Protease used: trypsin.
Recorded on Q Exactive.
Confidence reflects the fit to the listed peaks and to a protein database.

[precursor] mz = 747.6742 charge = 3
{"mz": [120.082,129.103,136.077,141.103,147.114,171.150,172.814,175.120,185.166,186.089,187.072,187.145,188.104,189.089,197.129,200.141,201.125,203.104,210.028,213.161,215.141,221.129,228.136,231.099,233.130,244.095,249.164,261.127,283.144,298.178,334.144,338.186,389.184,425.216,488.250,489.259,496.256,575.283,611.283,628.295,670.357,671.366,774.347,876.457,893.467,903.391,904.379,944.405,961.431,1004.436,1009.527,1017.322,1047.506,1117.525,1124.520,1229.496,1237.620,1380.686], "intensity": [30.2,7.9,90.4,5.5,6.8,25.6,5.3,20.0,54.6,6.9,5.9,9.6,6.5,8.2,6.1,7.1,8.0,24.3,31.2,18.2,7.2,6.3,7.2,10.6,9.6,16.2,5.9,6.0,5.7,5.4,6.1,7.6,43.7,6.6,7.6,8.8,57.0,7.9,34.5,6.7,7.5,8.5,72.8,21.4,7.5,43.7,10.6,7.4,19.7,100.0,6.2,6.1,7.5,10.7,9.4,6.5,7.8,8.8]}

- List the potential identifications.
  VVNEGEFGEYITEYDASYR (prob. 99%)

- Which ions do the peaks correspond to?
  175.120 y1, 338.186 y2, 425.216 y3, 496.256 y4, 611.283 y5, 774.347 y6, 903.391 y7, 1004.436 y8, 1117.525 y9, 628.295 b6, 961.431 b9, 944.405 b9-NH3, 171.150 a2, 187.072 internal EG, 187.145 internal IT-CO, 197.129 internal IT-H2O, 203.104 internal TE-CO, 215.141 internal IT, 231.099 internal TE, 244.095 internal NE, 334.144 internal GEF, 120.082 F immonium, 136.077 Y immonium

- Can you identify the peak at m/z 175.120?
  What appears at m/z 175.120 is y1, namely the last residue (R), charge 1+.

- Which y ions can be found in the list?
  y1, y2, y3, y4, y5, y6, y7, y8 and y9.

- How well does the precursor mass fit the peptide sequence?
  The theoretical value, m/z 747.6709, yields a relative error of +4.4 ppm.

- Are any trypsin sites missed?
  Missed cleavages: none.